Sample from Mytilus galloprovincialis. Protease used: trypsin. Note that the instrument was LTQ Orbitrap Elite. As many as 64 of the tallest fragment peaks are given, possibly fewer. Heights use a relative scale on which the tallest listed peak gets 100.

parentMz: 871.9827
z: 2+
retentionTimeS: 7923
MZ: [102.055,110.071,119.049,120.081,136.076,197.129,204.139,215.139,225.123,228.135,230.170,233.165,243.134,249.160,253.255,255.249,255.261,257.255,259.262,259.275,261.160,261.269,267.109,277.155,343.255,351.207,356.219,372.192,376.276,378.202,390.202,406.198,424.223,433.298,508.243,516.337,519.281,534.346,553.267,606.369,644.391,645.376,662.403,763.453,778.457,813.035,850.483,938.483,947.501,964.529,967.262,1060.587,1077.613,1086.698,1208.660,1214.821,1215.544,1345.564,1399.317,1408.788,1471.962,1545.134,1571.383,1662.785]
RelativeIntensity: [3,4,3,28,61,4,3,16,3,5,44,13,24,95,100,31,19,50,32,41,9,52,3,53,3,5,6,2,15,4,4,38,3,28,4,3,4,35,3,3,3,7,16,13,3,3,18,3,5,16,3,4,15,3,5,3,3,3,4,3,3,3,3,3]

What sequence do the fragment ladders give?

With a charge of 2+, the precursor at m/z 871.9827 amounts to 1741.951 Da as a neutral molecule.

y ions read from the C-terminal end; the starting point is water plus a proton (19.018):
y1 376.276: +357.258 = K(+229.16)
y2 433.298: +57.022 = G
y3 534.346: +101.048 = T
y4 662.403: +128.057 = Q
y5 763.453: +101.050 = T
y6 850.483: +87.030 = S
y7 964.529: +114.046 = N
y8 1077.613: +113.084 = L/I
Gap between the last y ion and the whole peptide (MH+): 665.35 = an unresolved gap

b ladder from the N-terminus, baseline proton = 1.007:
b2 277.155: +276.148 = a gap that fits L/I + Y (order open)
b3 406.198: +129.043 = E
b4 519.281: +113.083 = L/I

Across the two ladders, b 519.281 to the complement of y 1077.613: 147.07 = F

Putting the steps together: {276.148}ELFLNSTQTGK[TMT6plex]. This is not a full sequence. L stands for leucine or isoleucine, which have the same mass.

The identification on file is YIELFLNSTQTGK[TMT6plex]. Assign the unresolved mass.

YI weighs 276.147, for the gap of 276.148.
Whole peptide: calculated 1741.945 Da, measured 1741.951.

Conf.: 99%
Fragment ions: 102.055 -> imm. E, 120.081 -> imm. F, 136.076 -> imm. Y, 215.139 -> internal IE-CO, 225.123 -> internal IE-H2O, 228.135 -> internal LN, 230.170 -> cleaved tag, 233.165 -> internal LF-CO, 243.134 -> internal IE, 249.160 -> a2, 261.160 -> internal LF, 277.155 -> b2, 356.219 -> internal IEL, 372.192 -> internal ELF-H2O, 376.276 -> y1, 378.202 -> a3, 390.202 -> internal ELF, 406.198 -> b3, 433.298 -> y2, 516.337 -> y3-H2O, 519.281 -> b4, 534.346 -> y3, 644.391 -> y4-H2O, 645.376 -> y4-NH3, 662.403 -> y4, 763.453 -> y5, 850.483 -> y6, 947.501 -> y7-NH3, 964.529 -> y7, 1060.587 -> y8-NH3, 1077.613 -> y8